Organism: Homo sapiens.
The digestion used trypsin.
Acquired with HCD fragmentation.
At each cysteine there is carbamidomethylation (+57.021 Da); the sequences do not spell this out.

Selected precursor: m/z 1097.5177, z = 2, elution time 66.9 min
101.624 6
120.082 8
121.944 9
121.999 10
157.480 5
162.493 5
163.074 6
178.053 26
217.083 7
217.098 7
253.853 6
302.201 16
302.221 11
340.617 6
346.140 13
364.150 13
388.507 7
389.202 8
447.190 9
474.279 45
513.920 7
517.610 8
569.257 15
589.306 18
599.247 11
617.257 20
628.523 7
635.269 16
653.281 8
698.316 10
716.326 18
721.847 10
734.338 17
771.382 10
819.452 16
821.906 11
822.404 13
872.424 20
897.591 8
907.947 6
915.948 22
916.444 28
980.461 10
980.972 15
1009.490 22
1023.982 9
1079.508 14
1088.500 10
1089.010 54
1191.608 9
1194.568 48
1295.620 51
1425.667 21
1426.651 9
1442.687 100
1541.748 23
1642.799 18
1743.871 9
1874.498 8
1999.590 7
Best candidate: FSESTTVFTGQCFIDRNGK (confident)
Theoretical neutral mass: 2193.0161 Da
Precursor mass error: +2.2 ppm
Cleavages seen: 12 of 18
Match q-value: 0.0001
Protein: Avidin (AVD, P02701)
Species: Gallus gallus
Interpreted peaks: y12+ (1442.69), precursor-NH3++ (1089.01), y11+ (1295.62), y10+ (1194.57), y4+ (474.28), y16++ isotope (916.44), y13+ (1541.75), y16++ (915.95), y8+ (1009.49), y12-NH3+ (1425.67), y15++ (872.42), y14+ (1642.80), y5+ (589.31), b7-H2O+ (734.34), b6-H2O+ (635.27), y17++ isotope (980.97), b3+ (364.15), y14++ isotope (822.40), b3-H2O+ (346.14), y14++ (821.91), y12++ (721.85), y17++ (980.46), y13++ (771.38), y18++ (1023.98), immonium F (120.08), int STTV (389.20), b6+ (653.28), b2-H2O+ (217.10), int SE (217.08)